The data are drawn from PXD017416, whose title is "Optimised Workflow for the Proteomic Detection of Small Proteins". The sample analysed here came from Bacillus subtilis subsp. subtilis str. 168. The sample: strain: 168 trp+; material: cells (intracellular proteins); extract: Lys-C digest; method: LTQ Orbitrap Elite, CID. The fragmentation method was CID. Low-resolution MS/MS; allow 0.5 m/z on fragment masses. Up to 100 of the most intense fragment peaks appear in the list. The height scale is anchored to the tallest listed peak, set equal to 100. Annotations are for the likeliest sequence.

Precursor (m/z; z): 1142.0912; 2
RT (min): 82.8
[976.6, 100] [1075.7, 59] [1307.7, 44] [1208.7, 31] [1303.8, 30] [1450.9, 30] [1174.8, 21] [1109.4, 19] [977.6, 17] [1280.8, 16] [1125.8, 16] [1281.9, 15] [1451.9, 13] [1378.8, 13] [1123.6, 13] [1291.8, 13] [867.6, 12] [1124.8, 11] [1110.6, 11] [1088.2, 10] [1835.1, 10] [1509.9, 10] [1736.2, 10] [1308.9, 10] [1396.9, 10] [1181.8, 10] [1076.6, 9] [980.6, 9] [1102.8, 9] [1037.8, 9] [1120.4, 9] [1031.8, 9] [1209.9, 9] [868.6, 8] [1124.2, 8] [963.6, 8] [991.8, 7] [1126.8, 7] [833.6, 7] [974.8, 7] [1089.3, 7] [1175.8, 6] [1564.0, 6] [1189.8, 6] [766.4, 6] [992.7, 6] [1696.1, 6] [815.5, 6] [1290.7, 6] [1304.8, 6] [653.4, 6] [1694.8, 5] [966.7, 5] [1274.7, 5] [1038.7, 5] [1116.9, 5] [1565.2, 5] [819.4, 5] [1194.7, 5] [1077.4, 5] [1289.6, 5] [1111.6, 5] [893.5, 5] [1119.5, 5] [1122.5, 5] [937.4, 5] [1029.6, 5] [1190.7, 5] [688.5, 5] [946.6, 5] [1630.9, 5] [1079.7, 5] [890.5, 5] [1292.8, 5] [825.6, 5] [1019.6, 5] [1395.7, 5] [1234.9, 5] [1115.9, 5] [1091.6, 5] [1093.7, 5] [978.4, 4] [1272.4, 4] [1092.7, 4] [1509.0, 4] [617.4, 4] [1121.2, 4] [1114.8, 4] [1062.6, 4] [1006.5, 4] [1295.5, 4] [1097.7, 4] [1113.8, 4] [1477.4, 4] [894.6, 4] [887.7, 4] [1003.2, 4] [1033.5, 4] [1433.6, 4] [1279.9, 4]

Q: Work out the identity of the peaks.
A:
mz,ion
653.4,y5
766.4,y6 +L
976.6,y8 +PL
1075.7,y9 +V
1174.8,y10 +V
1303.8,y11 +E
1450.9,y12 +F
1564.0,y13 +L
1736.2,y15 +GD
1835.1,y16 +V
1003.2,y18²⁺ +GI
833.6,b8
980.6,b9 +F
1208.7,b11 +EV
1307.7,b12 +V
1630.9,b15 +PLL
815.5,b8-H2O
1091.6,b10-H2O
977.6,y8+i
1076.6,y9+i
1175.8,y10+i
1209.9,b11+i
1304.8,y11+i
1308.9,b12+i
1451.9,y12+i

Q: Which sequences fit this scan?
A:
  DYGIVGDLFEVVPLLTEEFK | very strong

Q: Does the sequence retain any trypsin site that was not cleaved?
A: No, none.

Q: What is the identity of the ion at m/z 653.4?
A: m/z 653.4 = y5; the last 5 residues (TEEFK), charge 1+.

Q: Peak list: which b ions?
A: b8, b9, b11, b12 and b15.

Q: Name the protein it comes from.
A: Electron transfer flavoprotein subunit alpha (etfA, P94551), residues 300 to 319.